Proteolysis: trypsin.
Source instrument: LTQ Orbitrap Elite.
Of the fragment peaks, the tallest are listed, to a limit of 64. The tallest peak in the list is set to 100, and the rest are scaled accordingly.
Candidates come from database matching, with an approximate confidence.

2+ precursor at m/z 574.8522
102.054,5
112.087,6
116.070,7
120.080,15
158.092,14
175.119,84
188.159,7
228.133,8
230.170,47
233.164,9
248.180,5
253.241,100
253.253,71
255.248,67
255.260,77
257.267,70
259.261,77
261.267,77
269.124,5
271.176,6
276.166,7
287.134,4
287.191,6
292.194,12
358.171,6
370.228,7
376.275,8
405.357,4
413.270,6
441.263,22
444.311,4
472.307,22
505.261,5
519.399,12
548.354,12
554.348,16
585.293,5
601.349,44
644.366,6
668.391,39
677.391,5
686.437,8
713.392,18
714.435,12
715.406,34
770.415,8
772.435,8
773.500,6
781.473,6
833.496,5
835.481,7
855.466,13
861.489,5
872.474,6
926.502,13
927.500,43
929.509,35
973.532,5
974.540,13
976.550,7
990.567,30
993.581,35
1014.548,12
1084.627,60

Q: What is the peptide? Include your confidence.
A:
* NK(tmt)EIFLR, probability 0.98

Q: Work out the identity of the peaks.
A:
175.119	y1+
548.354	y4+
677.391	y5+
472.307	b2+
601.349	b3+
714.435	b4+
158.092	y1-NH3+
271.176	y2-NH3+
444.311	a2+
686.437	a4+
102.054	immonium E
112.087	immonium R-NH3
120.080	immonium F
230.170	tag ion

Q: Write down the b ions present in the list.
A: b2, b3 and b4.

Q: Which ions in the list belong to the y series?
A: y1, y4 and y5.